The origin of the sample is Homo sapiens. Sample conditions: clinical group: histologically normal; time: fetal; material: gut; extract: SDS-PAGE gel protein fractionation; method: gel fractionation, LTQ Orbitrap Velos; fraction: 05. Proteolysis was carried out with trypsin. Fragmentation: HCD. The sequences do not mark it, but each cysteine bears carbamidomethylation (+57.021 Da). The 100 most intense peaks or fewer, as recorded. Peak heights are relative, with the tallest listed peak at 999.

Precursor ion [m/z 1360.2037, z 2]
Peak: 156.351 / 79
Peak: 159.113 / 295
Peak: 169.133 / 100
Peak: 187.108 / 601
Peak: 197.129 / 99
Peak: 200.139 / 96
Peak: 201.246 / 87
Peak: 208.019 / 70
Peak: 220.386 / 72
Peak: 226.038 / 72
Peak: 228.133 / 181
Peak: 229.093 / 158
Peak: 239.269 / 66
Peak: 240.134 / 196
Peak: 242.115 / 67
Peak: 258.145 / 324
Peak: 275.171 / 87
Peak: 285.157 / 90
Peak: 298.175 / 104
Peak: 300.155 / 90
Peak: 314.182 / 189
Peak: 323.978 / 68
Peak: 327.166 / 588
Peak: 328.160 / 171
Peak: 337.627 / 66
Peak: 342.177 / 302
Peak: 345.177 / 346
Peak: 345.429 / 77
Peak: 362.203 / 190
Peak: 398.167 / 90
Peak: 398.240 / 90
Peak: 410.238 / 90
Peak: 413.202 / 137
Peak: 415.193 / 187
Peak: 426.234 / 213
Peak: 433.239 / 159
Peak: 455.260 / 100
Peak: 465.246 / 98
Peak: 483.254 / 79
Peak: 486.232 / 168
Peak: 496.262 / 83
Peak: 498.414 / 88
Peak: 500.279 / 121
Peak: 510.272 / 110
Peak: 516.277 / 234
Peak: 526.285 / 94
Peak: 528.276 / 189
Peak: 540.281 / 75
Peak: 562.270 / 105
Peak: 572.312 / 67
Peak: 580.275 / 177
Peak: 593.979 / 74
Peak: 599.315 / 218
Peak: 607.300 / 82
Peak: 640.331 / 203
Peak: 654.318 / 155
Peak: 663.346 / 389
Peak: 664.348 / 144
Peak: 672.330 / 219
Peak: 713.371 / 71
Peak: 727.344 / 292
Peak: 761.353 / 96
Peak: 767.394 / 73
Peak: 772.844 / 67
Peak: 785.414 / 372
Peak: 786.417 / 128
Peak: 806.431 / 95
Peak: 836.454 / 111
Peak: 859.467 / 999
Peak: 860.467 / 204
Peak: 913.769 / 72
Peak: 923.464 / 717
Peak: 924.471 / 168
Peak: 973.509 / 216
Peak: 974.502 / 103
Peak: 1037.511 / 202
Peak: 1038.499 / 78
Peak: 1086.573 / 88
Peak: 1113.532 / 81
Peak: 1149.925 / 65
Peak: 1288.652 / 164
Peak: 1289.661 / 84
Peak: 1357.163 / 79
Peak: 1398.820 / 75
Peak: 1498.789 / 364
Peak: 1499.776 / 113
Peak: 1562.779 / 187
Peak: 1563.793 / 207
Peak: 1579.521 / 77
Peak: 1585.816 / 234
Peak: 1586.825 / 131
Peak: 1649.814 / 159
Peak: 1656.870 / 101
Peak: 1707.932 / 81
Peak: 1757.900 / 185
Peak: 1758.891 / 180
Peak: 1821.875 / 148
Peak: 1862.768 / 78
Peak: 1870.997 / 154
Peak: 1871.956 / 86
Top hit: SVASVGGNIITASPISDLNPVFM(+15.99)ASGAK
Chance of being right: 0.99
Runners-up: -
Modified residues: oxidation on M23
Molecular formula: C118H195N31O40S
Monoisotopic mass: 2718.3898 Da
Precursor error: +1.1 ppm
Backbone bonds with an ion: 14 of 27
Organism: Homo sapiens
Observed mass: 2718.393 Da
Peak assignments: 159.113 a2, 187.108 b2, 200.139 y2-H2O, 229.093 internal-GGN, 240.134 b3-H2O, 258.145 b3, 275.171 y3, 285.157 internal-GNI, 298.175 internal-SPI, 327.166 b4-H2O, 328.160 internal-VGGN, 342.177 internal-GGNI, 345.177 b4, 362.203 y4, 398.240 internal-GNII, 413.202 internal-PISD, 426.234 b5-H2O, 433.239 y5, 483.254 b6-H2O, 516.277 y6-CH4SO, 526.285 internal-PISDL, 540.281 b7-H2O, 562.270 y6-H2O, 580.275 y6, 640.331 internal-PISDLN, 654.318 b8-H2O, 663.346 y7-CH4SO, 664.348 y7-CH4SO M+1, 672.330 b8, 727.344 y7, 785.414 b9, 786.417 b9 M+1, 859.467 y9-CH4SO, 860.467 y9-CH4SO M+1, 923.464 y9, 924.471 y9 M+1, 973.509 y10-CH4SO, 1037.511 y10, 1288.652 y13-CH4SO, 1289.661 y13-CH4SO M+1, 1498.789 y15-CH4SO, 1562.779 y15, 1563.793 y15 M+1, 1585.816 y16-CH4SO, 1586.825 y16-CH4SO M+1, 1649.814 y16, 1757.900 y18-CH4SO, 1758.891 y18-CH4SO M+1, 1870.997 y19-CH4SO